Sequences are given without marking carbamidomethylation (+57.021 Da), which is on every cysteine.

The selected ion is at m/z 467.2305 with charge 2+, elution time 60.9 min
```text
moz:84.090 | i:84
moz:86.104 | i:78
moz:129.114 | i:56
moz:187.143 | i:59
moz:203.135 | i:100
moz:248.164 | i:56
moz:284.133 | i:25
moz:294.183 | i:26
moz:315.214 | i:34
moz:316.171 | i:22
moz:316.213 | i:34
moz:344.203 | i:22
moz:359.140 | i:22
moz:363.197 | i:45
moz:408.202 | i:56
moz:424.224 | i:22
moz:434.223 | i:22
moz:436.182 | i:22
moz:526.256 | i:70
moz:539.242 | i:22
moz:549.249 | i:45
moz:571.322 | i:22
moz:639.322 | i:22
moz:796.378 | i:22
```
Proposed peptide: M(+15.99)FIYDTK (90%)
Formula: C43H64N8O13S
Monoisotopic mass: 932.4314 Da
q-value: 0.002
Taxon: Helicobacter pylori
Precursor neutral mass: 932.446 Da
Fragment assignments: 248.16 y2, 408.20 b3, 424.22 int FIY, 526.26 y4, 639.32 y5

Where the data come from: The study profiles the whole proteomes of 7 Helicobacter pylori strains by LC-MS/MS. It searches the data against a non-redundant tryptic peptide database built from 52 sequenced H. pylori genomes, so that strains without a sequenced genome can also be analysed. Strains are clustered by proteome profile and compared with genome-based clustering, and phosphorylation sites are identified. Proteins were proteolysed with trypsin.